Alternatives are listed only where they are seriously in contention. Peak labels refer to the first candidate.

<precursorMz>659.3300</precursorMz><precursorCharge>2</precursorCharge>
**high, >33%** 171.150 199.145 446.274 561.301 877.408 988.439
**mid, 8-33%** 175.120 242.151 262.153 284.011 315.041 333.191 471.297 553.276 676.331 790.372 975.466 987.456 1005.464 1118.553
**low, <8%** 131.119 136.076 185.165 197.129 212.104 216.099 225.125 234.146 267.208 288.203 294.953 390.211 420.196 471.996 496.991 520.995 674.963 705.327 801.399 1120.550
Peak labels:
a2+ 171.15
y1+ 175.12
b2+ 199.15
int(QS) 216.10
int(IQ) 242.15
y2+ 262.15
y3+ 333.19
y4+ 446.27
y5+ 561.30
y6+ 676.33
y7+ 790.37
y8+ 877.41
y9-H2O+ 987.46
y9-NH3+ 988.44
y9+ 1005.46
y10+ 1118.55
Peptide call: VVIQSNDDIASR as its M+1 isotope
Est. probability: 90%
Runners-up: n/a
Mods: none; Chemical formula: C54H93N17O21; Matched intensity: 74%; Measured neutral mass: 1316.645 Da (M+1 peak); Order not fixed by the main ion series: none

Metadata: Species of origin: Homo sapiens. Enzymatic digestion was performed using trypsin. Peptides were fragmented with HCD.